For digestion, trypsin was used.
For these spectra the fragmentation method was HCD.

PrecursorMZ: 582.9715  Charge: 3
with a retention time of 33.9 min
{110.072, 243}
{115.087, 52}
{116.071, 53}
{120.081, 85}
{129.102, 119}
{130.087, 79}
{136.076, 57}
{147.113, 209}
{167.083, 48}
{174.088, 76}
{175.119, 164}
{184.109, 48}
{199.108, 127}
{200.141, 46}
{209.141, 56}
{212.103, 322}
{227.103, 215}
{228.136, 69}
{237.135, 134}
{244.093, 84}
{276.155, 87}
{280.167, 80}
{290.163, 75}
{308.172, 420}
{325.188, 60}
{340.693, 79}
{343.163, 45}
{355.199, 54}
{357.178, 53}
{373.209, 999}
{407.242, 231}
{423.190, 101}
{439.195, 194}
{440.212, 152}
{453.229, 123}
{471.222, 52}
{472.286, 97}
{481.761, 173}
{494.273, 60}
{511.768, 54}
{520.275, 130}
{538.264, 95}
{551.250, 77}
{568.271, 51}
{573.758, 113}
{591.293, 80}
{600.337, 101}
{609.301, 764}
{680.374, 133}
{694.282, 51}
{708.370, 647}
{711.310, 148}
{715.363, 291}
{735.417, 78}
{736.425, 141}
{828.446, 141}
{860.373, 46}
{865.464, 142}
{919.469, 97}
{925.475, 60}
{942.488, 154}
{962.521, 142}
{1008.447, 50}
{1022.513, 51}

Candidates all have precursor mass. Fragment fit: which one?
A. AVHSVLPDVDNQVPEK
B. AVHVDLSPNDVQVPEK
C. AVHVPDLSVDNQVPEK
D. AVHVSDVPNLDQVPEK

Chosen: D (AVHVSDVPNLDQVPEK).

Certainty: 99%
Interpreted peaks:
147.11 → y1
276.16 → y2
373.21 → y3
600.34 → y5
715.36 → y6
828.45 → y7
942.49 → y8
520.28 → y9(2+)
308.17 → b3
407.24 → b4
494.27 → b5
609.30 → b6
708.37 → b7
919.47 → b9
129.10 → y1-H2O
130.09 → y1-NH3
355.20 → y3-H2O
1022.51 → y9-NH3
511.77 → y9-NH3(2+)
290.16 → b3-H2O
591.29 → b6-H2O
680.37 → a7
184.11 → int(PN-CO)
199.11 → int(PE-CO)
200.14 → int(NL-CO)
209.14 → int(VH-CO)
212.10 → int(PN)
227.10 → int(PE)
228.14 → int(NL)
237.14 → int(VH)
244.09 → int(DQ)
325.19 → int(PNL)
343.16 → int(NLD)
357.18 → int(LDQ)
439.20 → int(HVSD)
440.21 → int(PNLD)
471.22 → int(NLDQ)
568.27 → int(PNLDQ)
110.07 → imm(H)